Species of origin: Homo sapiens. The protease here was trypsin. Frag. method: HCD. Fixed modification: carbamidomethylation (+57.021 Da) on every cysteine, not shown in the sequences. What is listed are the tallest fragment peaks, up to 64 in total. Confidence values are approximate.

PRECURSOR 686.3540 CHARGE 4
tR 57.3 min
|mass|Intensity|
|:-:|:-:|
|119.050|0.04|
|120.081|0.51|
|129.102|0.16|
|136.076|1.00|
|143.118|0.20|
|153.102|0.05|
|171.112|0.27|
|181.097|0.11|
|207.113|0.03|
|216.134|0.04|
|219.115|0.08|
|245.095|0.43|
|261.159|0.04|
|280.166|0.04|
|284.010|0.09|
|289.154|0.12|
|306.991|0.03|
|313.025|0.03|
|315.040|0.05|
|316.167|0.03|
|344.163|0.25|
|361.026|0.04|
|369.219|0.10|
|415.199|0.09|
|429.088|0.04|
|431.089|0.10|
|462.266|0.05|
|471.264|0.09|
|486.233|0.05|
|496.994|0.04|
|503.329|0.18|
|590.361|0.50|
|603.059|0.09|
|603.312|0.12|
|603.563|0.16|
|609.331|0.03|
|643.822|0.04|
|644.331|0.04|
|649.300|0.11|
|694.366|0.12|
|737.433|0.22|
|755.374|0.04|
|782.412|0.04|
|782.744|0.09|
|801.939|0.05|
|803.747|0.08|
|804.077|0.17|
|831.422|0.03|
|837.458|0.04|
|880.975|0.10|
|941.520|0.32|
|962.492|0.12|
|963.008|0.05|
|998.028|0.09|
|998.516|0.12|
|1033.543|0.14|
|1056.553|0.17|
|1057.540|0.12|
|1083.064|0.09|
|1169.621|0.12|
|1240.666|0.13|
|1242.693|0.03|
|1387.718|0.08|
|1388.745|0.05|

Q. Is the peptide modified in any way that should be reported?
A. Yes. Modification list: oxidation on M5.

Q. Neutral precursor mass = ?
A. That works out to 2741.387 Da: (m/z − 1.00728) × 4.

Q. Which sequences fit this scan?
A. VAYPM[Oxidation]VAAYSASKFALDGFFSSIRK (99%)

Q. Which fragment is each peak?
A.
* 503.329 = y4+
* 590.361 = y5+
* 737.433 = y6+
* 369.219 = y6++
* 941.520 = y8+
* 471.264 = y8++
* 1056.553 = y9+
* 1169.621 = y10+
* 1240.666 = y11+
* 1387.718 = y12+
* 694.366 = y12++
* 801.939 = y14++
* 837.458 = y15++
* 880.975 = y16++
* 962.492 = y17++
* 998.028 = y18++
* 1033.543 = y19++
* 1083.064 = y20++
* 803.747 = y22+++
* 603.059 = y22++++
* 171.112 = b2+
* 129.102 = y1-H2O+
* 462.266 = y8-H2O++
* 153.102 = b2-H2O+
* 316.167 = b3-H2O+
* 143.118 = a2+
* 216.134 = internal SK
* 219.115 = internal FA
* 245.095 = internal PM[Oxidation]
* 344.163 = internal PM[Oxidation]V
* 415.199 = internal PM[Oxidation]VA
* 649.300 = internal PM[Oxidation]VAAY
* 120.081 = imm. F
* 136.076 = imm. Y
* 603.312 = y22++++ 13C
* 603.563 = y22++++ 13C2
* 804.077 = y22+++ 13C